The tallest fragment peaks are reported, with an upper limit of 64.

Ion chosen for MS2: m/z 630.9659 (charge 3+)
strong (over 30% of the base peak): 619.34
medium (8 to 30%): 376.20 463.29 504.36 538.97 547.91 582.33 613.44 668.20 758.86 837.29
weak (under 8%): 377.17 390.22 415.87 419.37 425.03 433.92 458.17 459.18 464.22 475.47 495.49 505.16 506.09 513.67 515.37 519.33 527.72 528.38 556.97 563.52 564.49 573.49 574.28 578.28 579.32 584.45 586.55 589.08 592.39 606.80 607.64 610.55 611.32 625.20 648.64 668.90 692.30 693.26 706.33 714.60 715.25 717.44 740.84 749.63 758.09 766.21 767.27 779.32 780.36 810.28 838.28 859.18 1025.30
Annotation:
376.20,y1
463.29,y2
504.36,b8-H2O^2+
527.72,y8^2+
547.91,b9-H2O^2+
578.28,y3
579.32,y3 isotope
668.20,b5-H3PO4
692.30,y4
766.21,b5
767.27,b5 isotope
779.32,y5
837.29,b6
838.28,b6 isotope
1025.30,b8
Peptide call: [TMT6plex]-NS[Phospho]PSAASTSSNDSK[TMT6plex] (0.70); alternatively [TMT6plex]-NSPS[Phospho]AASTSSNDSK[TMT6plex] (0.25)
These differ only in where the modification sits.
From protein: Arginine-glutamic acid dipeptide repeats protein (RERE, Q9P2R6); Location: 612-625; Protein's organism: Homo sapiens; Precursor neutral mass: 1889.876 Da

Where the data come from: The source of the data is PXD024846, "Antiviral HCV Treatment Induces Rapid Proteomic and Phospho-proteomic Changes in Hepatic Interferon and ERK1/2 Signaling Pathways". Taxon: Homo sapiens. Instrument used: Orbitrap Fusion. Fragments were measured at unit resolution, so match them within 0.5 m/z.